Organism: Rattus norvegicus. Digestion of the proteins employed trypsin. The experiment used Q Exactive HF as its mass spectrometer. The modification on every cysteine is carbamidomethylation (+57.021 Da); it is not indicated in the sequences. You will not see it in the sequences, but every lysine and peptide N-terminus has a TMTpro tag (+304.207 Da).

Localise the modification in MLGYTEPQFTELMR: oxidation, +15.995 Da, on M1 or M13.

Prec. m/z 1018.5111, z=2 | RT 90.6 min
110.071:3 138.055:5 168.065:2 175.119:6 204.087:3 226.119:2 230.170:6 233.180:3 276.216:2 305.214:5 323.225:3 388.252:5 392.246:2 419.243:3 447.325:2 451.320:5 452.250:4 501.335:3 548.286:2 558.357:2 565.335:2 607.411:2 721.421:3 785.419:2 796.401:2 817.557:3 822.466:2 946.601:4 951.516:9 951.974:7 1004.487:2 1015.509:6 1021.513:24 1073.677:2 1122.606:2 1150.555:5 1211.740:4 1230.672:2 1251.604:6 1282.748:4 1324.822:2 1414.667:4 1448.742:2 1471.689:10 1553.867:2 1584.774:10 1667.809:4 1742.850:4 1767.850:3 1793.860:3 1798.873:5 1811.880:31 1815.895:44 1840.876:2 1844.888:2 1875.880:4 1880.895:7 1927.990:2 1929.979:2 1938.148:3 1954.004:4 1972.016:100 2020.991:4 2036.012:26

Ion(s) y8+ at 1021.513, y10+ at 1251.604 and y12+ at 1471.689: match for M1, no match for M13. It is on M1, making the peptide M(ox)LGYTEPQFTELMR.

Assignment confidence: secure
Explained peaks: 175.119 (y1+), 305.214 (tag ion), 419.243 (y3+), 452.250 (b1+), 501.335 (b2-CH4SO+), 548.286 (y4+), 558.357 (b3-CH4SO+), 565.335 (b2+), 721.421 (b4-CH4SO+), 785.419 (b4+), 796.401 (y6+), 822.466 (b5-CH4SO+), 951.516 (b6-CH4SO+), 1004.487 (y8-NH3+), 1015.509 (b6+), 1021.513 (y8+), 1150.555 (y9+), 1251.604 (y10+), 1414.667 (y11+), 1471.689 (y12+), 1584.774 (y13+), 1844.888 (b13-NH3+), 2036.012 (precursor+)